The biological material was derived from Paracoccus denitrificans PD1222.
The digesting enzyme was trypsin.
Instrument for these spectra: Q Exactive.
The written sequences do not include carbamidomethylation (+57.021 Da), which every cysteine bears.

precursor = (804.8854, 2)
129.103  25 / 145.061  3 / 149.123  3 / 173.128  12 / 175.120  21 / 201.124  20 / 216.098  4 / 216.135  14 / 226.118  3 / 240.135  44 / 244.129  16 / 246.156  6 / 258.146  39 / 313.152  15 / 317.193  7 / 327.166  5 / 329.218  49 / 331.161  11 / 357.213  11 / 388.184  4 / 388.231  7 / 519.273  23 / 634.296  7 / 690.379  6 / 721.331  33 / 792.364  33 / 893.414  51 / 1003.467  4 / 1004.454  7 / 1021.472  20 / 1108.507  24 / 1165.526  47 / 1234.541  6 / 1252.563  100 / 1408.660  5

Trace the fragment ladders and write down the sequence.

The neutral mass is 1607.756 Da for the 2+ precursor at m/z 804.8854.

Take water plus a proton (19.018) as the start and read the y series from the C-terminus:
y1 175.120: +156.102 = R
y2 246.156: +71.036 = A
y3 317.193: +71.037 = A
y4 388.231: +71.038 = A
y5 519.273: +131.042 = M
y6 634.296: +115.023 = D
y7 721.331: +87.035 = S
y8 792.364: +71.033 = A
y9 893.414: +101.050 = T
y10 1021.472: +128.058 = Q
y11 1108.507: +87.035 = S
y12 1165.526: +57.019 = G
y13 1252.563: +87.037 = S
y(n) 1408.660: +156.097 = a gap that could be R, or G + V
From the last y ion to the intact peptide (MH+): 200.10 = a gap that could be L/I + S, or T + V

b ladder, read from the N-terminal end, beginning with a proton (1.007):
b2 201.124: +200.117 = a gap that could be L/I + S, or T + V
b3 258.146: +57.022 = G
b4 357.213: +99.067 = V

These singly charged ions give only part of the sequence: [200.117 Da]GVSGSQTASDMAAAR.

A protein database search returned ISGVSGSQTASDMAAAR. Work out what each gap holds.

The gap of 200.117 is IS, calculated 200.116.
Total: 1607.757 Da calculated, 1607.756 Da from the precursor.

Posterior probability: 99%
Matched peaks: int. SG 145.061, a2 173.128, y1 175.120, b2 201.124, int. SQ 216.098, int. SGV-H2O 226.118, b3-H2O 240.135, int. SGV 244.129, y2 246.156, b3 258.146, y3 317.193, a4 329.218, int. SGVS 331.161, b4 357.213, int. SQTA 388.184, y4 388.231, y5 519.273, y6 634.296, y7 721.331, y8 792.364, y9 893.414, y10-H2O 1003.467, y10-NH3 1004.454, y10 1021.472, y11 1108.507, y12 1165.526, y13-H2O 1234.541, y13 1252.563, y15 1408.660